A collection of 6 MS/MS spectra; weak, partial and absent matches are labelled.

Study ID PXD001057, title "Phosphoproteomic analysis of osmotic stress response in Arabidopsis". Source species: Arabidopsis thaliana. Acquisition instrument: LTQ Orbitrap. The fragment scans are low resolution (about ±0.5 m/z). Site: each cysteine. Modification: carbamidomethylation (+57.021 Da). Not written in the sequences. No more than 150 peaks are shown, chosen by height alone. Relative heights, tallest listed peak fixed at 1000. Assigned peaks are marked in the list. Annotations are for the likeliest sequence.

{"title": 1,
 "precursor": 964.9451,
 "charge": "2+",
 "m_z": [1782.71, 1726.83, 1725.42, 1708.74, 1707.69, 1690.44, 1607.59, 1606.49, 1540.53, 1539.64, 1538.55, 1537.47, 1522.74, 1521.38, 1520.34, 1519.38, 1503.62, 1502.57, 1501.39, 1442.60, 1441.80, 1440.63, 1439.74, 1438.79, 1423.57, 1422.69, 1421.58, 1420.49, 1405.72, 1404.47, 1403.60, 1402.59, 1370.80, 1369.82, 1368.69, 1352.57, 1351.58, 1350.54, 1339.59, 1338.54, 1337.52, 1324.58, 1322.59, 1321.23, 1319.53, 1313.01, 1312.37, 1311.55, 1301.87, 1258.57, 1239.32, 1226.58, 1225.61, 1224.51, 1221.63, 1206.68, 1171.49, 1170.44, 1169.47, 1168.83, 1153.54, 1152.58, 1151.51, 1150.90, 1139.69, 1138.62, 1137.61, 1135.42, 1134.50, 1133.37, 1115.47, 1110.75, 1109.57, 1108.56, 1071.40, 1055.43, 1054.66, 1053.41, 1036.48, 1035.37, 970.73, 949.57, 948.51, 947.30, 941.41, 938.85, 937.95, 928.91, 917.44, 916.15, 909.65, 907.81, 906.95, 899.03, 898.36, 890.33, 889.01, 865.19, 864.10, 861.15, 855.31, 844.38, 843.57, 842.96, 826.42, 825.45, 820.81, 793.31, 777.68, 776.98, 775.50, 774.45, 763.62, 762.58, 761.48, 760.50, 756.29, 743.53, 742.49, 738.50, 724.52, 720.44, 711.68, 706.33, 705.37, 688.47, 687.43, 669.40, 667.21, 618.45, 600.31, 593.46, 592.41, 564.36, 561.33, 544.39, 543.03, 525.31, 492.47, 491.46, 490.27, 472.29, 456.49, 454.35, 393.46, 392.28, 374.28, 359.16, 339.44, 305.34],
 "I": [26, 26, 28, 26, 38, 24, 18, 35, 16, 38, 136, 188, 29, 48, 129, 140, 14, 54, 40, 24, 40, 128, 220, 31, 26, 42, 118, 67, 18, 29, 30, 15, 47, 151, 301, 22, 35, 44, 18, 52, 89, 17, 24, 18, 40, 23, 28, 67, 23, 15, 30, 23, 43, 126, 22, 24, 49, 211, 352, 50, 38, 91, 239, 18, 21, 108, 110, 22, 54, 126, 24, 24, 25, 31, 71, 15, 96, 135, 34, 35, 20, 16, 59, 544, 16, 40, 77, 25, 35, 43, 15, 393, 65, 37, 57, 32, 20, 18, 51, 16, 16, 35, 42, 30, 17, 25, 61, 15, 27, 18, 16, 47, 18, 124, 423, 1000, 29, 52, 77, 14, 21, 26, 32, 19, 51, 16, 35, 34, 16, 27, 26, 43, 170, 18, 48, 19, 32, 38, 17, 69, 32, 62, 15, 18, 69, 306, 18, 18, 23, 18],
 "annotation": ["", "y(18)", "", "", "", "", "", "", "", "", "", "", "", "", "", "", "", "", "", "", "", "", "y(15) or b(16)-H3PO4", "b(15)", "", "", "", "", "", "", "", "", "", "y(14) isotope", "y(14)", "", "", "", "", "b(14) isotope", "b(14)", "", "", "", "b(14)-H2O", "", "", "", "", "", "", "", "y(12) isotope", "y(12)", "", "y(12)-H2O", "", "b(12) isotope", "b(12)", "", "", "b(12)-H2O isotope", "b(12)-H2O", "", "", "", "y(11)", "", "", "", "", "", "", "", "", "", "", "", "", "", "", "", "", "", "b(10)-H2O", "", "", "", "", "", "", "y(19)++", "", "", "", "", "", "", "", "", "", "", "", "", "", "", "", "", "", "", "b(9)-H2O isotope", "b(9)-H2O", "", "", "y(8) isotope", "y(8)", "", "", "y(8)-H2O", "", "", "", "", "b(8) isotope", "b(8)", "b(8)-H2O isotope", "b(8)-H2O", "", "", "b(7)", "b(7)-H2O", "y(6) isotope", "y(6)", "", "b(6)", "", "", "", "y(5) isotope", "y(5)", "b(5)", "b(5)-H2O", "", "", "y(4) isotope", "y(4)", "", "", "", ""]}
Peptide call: DSSSIAGSSS[Phospho]PIPATVSTGK [near certain]
Monoisotopic mass: 1927.8776 Da

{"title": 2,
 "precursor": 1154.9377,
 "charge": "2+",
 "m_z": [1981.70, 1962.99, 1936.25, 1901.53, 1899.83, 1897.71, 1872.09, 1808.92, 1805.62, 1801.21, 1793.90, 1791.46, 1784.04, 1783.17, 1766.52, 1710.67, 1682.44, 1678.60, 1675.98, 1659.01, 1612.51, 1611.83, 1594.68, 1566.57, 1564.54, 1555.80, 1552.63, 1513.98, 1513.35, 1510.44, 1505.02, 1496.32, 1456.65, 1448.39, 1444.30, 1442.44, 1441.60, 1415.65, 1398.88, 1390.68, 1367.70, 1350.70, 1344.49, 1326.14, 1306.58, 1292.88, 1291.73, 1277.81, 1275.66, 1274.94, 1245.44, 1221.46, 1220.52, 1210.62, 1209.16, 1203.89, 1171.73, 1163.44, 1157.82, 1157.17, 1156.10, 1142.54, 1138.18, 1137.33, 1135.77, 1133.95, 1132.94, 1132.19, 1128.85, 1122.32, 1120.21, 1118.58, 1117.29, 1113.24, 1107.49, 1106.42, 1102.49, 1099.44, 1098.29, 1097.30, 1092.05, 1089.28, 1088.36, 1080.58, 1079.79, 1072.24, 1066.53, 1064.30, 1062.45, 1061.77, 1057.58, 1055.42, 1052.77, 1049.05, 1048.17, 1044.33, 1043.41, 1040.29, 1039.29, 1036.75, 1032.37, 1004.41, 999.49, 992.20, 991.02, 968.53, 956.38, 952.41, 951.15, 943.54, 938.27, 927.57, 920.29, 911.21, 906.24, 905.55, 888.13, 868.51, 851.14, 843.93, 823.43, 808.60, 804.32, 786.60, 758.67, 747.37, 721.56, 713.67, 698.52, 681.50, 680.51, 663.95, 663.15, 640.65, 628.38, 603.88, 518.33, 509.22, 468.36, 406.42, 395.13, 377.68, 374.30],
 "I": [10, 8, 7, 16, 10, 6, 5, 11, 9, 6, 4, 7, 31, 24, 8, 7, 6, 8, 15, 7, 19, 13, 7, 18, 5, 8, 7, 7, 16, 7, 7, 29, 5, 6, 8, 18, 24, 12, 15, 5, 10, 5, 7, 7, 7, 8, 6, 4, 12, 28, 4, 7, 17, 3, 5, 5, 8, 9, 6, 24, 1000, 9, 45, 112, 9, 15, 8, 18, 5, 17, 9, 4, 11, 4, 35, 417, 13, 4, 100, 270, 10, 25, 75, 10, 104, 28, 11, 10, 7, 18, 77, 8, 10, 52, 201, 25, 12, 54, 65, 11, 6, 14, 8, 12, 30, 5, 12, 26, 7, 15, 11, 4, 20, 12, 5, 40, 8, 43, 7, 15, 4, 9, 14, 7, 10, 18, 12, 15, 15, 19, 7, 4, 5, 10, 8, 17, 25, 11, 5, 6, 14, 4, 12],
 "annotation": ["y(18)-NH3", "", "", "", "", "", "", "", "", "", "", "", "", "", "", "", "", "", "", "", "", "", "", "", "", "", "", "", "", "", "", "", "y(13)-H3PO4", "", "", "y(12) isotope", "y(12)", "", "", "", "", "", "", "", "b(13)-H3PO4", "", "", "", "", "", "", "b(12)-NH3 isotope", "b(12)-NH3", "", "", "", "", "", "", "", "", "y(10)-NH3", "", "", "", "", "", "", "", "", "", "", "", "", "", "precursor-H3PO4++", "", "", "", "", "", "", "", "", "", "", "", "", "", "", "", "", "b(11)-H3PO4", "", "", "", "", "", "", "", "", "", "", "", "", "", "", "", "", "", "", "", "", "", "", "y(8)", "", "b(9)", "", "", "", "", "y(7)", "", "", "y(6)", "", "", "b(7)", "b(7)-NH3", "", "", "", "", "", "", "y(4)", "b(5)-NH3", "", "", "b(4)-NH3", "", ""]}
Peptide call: NPVTNTAGLS[Phospho]DSS[Phospho]TGNDNNDR [likely]; NPVTNTAGLS[Phospho]DS[Phospho]STGNDNNDR [long shot]; NPVTNTAGLSDS[Phospho]S[Phospho]TGNDNNDR [long shot]
The doubt is over which residue is modified.

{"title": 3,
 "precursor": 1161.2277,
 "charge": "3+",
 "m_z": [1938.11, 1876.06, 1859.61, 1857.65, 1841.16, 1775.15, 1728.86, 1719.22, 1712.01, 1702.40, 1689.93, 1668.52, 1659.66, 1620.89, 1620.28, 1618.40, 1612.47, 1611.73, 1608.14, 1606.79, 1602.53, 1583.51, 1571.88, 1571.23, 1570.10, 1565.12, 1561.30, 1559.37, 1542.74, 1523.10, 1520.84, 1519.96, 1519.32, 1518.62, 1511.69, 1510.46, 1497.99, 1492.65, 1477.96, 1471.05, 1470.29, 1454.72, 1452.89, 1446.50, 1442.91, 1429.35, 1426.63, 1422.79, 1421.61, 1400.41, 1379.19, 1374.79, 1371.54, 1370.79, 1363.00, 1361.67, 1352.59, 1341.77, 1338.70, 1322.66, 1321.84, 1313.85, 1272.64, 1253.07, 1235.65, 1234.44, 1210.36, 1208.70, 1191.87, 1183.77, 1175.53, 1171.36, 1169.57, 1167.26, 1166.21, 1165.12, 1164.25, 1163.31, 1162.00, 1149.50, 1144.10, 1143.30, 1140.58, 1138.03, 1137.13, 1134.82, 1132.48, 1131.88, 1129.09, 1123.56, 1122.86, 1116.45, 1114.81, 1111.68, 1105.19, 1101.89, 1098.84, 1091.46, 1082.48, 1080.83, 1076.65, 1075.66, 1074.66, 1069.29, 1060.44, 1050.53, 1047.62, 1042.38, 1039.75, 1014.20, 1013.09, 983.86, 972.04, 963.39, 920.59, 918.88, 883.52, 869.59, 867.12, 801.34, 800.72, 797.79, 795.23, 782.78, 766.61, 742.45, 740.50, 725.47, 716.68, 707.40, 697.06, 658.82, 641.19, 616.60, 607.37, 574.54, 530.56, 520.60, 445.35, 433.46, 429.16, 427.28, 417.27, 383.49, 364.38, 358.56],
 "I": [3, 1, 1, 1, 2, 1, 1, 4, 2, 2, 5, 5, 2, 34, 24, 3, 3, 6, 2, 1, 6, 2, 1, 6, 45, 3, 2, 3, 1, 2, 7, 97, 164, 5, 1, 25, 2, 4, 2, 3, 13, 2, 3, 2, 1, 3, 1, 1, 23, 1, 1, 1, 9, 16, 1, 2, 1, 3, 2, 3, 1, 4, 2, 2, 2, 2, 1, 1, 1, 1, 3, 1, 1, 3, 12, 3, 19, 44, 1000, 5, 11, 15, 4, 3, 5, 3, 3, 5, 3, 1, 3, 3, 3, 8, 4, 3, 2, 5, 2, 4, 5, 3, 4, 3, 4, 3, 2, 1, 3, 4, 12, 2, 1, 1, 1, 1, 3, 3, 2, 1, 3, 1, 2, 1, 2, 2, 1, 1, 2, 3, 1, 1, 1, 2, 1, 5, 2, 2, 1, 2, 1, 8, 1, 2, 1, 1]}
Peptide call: none found

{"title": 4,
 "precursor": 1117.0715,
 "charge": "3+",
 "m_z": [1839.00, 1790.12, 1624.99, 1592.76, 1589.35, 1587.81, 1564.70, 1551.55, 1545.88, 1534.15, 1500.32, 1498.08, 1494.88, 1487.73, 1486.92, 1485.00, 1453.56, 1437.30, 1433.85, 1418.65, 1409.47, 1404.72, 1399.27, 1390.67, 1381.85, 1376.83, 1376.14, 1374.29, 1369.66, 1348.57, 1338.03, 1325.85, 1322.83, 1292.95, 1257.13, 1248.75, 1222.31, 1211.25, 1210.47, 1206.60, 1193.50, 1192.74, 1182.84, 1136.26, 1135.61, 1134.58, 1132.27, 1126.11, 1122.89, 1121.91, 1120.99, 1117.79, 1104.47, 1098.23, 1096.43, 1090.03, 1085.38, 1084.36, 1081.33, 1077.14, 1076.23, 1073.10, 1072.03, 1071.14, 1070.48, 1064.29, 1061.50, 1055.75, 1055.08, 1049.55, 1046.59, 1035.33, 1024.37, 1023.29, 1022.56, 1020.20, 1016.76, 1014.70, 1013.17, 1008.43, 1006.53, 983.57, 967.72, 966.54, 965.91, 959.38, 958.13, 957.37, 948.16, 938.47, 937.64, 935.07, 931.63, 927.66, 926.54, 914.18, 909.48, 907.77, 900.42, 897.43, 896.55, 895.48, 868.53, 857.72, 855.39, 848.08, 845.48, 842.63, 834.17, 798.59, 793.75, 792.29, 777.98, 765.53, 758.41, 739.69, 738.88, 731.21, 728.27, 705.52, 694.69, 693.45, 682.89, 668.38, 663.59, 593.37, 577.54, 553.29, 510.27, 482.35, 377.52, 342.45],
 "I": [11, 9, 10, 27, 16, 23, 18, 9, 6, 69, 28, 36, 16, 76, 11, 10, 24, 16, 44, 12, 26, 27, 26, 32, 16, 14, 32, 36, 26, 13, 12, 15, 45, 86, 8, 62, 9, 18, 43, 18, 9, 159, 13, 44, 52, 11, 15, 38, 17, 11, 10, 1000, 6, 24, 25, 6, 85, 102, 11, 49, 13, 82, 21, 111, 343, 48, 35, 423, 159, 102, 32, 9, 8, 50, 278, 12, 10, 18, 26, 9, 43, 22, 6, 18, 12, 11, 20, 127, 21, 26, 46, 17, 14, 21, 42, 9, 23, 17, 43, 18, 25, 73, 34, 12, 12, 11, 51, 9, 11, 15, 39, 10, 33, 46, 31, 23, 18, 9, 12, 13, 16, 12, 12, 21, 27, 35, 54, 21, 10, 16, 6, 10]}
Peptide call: no reliable match

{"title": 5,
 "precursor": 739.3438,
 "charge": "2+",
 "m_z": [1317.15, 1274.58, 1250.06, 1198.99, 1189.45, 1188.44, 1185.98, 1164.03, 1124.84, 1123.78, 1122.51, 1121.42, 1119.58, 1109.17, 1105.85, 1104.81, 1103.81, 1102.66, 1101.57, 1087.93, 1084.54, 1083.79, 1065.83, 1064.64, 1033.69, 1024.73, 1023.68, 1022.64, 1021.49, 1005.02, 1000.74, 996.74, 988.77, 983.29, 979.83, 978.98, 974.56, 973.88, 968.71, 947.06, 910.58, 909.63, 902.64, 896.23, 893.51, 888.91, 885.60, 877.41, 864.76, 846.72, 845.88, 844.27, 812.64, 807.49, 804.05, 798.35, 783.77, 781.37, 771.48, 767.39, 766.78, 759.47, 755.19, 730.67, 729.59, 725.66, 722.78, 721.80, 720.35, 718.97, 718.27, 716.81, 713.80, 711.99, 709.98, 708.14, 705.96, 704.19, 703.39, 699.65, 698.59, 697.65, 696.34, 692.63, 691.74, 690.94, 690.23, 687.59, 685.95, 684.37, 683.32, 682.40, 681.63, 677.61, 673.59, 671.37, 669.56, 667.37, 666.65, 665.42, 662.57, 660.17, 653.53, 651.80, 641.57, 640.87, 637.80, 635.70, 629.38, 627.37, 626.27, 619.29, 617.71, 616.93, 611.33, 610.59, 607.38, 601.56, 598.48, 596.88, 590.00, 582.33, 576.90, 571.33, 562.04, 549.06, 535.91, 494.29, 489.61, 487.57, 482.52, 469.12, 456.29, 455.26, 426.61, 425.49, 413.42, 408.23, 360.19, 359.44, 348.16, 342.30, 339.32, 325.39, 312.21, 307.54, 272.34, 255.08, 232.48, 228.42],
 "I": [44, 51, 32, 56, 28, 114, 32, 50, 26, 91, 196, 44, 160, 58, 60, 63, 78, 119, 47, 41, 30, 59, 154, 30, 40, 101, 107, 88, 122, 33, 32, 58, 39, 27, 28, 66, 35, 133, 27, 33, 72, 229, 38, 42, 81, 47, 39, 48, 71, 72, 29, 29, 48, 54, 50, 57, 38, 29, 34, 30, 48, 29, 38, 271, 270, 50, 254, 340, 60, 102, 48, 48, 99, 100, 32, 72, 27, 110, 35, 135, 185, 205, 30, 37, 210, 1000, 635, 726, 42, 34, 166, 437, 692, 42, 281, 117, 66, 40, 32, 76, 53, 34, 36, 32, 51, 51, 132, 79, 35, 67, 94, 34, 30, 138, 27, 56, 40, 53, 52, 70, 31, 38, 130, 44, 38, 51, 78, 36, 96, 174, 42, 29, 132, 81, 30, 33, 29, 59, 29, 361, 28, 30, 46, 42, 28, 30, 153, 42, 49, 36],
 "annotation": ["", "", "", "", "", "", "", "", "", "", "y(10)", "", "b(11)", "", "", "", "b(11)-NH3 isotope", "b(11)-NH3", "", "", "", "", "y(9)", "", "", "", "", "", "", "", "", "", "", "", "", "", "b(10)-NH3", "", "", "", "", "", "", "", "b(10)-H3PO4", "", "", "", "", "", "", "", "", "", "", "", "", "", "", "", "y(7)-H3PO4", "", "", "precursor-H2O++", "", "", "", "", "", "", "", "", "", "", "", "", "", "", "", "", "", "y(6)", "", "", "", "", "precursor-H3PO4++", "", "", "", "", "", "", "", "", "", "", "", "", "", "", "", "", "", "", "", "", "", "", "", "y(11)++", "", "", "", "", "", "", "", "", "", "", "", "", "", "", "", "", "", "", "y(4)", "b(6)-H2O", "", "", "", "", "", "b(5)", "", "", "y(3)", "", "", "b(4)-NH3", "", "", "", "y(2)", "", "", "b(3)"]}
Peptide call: GGLQGSNS[Phospho]PIQSPR [very likely]
Monoisotopic mass: 1476.6722 Da

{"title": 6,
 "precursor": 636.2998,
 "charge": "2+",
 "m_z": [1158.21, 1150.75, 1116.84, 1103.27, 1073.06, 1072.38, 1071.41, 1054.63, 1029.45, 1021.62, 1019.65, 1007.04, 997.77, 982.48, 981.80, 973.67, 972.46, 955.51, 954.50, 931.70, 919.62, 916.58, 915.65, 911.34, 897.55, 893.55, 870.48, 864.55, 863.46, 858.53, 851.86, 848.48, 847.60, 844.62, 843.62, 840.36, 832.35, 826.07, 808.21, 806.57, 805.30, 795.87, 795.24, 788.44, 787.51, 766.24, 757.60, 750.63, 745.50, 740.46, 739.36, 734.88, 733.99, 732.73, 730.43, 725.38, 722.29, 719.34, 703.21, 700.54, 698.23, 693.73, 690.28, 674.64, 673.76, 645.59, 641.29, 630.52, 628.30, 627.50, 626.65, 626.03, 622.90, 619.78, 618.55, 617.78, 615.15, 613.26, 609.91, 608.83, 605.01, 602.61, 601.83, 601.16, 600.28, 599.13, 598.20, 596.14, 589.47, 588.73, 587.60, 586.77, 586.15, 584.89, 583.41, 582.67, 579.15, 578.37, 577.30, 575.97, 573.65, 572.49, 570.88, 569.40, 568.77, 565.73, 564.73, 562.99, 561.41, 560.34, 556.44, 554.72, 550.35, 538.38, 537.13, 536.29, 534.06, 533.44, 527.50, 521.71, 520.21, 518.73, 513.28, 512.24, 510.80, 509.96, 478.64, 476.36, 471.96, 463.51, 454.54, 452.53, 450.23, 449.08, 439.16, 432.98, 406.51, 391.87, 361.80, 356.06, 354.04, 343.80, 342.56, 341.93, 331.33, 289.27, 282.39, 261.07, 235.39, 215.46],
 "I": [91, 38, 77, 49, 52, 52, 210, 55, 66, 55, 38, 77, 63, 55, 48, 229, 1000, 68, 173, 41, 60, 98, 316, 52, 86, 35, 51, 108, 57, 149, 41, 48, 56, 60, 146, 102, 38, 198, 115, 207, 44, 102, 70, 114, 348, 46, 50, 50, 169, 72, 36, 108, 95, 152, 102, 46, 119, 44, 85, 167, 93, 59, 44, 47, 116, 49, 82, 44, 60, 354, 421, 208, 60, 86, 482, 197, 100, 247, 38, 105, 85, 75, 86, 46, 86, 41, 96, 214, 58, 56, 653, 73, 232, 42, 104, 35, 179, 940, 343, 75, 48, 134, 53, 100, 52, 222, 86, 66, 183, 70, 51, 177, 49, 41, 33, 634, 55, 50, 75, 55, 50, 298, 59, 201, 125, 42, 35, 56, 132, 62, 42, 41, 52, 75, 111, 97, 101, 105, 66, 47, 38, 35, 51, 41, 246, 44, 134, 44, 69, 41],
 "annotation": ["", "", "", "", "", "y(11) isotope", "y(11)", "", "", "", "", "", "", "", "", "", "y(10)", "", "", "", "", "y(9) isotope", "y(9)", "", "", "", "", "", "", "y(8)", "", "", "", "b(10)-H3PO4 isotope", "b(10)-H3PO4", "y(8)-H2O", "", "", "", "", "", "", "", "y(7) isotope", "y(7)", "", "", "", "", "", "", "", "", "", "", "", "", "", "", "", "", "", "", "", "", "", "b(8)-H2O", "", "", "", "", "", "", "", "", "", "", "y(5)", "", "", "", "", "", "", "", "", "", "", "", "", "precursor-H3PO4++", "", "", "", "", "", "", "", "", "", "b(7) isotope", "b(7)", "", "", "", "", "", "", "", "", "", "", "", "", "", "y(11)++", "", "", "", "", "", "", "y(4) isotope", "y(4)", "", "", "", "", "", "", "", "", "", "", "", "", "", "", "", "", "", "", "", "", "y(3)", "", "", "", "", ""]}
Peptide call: LSVGGASSTT[Phospho]PSK [likely]; LSVGGASSTTPS[Phospho]K [long shot]; LSVGGASST[Phospho]TPSK [long shot]
The doubt is over which residue is modified.